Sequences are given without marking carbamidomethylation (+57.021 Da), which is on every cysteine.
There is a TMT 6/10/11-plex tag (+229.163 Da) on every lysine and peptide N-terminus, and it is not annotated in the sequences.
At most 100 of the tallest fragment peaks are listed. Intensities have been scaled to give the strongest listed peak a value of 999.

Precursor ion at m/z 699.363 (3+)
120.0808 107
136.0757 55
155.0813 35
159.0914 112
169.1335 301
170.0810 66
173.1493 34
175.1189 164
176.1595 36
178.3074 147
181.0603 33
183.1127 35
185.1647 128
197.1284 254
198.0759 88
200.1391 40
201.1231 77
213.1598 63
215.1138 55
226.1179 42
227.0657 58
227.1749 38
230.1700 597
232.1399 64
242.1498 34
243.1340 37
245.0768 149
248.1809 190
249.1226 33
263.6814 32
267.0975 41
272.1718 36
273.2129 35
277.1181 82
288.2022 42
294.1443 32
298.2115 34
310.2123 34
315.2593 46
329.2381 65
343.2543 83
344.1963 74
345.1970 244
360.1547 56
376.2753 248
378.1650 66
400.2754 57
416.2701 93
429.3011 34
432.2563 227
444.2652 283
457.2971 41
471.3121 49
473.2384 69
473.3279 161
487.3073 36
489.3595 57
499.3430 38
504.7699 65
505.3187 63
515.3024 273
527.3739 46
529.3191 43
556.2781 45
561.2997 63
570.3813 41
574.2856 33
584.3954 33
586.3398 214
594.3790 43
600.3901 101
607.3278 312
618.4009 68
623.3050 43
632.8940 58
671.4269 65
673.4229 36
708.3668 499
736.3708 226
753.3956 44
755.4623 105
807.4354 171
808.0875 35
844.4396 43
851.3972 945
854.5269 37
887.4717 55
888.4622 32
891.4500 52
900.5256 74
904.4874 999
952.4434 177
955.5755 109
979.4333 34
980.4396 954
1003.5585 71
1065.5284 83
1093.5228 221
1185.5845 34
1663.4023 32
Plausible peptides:
- DVYEDELVPVFETVGR | 0.99
Formula: C92[13C]4H147N20[15N]O31
Matched intensity: 67%
From protein: RNA-binding protein 47 (Rbm47, Q91WT8)
Taxon: Mus musculus
Order taken from the database: T13-V14
Explained peaks:
mz,ion
120.0808,immonium F
136.0757,immonium Y
169.1335,internal-VP-CO
175.1189,y(1)
183.1127,internal-TV-H2O
185.1647,internal-LV-CO
197.1284,internal-VP
201.1231,internal-TV
213.1598,internal-LV
215.1138,y(2)-NH3
227.0657,internal-ED-H2O
230.1700,whole tag
232.1399,y(2)
243.1340,internal-EL
245.0768,internal-ED
249.1226,internal-FE-CO
277.1181,internal-FE
310.2123,internal-LVP
344.1963,internal-PVF
345.1970,b(1)
360.1547,internal-FET-H2O
378.1650,internal-FET
416.2701,a(2)
432.2563,y(4)
444.2652,b(2)
473.2384,internal-PVFE
561.2997,y(5)
574.2856,internal-PVFET
607.3278,b(3)
708.3668,y(6)
736.3708,b(4)
807.4354,y(7)
851.3972,b(5)
904.4874,y(8)
952.4434,a(6)
980.4396,b(6)
1003.5585,y(9)
1065.5284,a(7)
1093.5228,b(7)

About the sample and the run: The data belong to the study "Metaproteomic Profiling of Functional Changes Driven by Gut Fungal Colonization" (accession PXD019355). The biological source of the sample is Mus musculus. Sample conditions: material: jejunal tissue. Enzyme used for proteolysis: trypsin. Spectra from Orbitrap Fusion Lumos, fragmentation method HCD.